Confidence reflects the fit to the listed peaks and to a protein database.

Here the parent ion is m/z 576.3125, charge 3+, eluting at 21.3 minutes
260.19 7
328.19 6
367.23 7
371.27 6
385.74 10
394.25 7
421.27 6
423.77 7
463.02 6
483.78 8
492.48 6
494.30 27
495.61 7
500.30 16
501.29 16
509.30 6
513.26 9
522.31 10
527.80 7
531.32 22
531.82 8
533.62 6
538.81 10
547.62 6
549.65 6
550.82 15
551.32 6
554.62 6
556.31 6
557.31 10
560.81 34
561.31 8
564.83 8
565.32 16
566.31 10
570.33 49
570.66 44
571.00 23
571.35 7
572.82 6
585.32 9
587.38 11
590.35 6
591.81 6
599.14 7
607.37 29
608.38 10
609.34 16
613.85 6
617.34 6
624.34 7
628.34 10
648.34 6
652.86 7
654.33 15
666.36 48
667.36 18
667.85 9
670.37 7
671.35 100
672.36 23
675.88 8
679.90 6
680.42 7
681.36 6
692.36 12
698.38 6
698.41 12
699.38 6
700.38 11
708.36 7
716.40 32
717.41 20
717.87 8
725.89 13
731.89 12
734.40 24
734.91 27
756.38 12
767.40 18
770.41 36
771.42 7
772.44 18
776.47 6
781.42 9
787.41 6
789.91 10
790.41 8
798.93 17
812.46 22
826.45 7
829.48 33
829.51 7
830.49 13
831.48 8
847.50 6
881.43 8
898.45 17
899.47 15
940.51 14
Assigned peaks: b6 671.35, b7 770.41, y7 829.48, y6 716.40, b13 2+ 734.40, b6 M+1 672.36, b10 2+ 571.00, b8 898.45, b4 500.30, b6-NH3 654.33, y6-H2O 698.41, y5 587.38, b5 557.31, b7 2+ 385.74, b7 M+1 771.42, y2 260.19
Peptide call: KEEIGNVQLEKAQQL (firm, 99%)
Mods: none
Monoisotopic mass: 1725.9261 Da
Mass error: -6.0 ppm
Explained intensity: 28%
Backbone bonds with an ion: 8 of 14
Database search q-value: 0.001
Organism: Homo sapiens
Observed mass: 1725.916 Da
Order not fixed by the main ion series: K1-I4, K11-Q13, Q14-L15

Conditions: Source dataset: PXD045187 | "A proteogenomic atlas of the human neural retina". Sample source (organism): Homo sapiens. Proteogenomic atlas of the healthy human neural retina, combining long-read RNA sequencing, whole-genome sequencing and shotgun proteomics to find novel transcript and protein isoforms. Neural retina from three donors without visual impairment was digested with several proteases to maximise coverage and searched against a custom database of predicted novel open reading frames. Conditions of this sample: material: neural retina; clinical group: healthy (no visual impairment). Digested with chymotrypsin. The data come from timsTOF Pro 2. Fragments were measured at unit resolution, so match them within 0.5 m/z.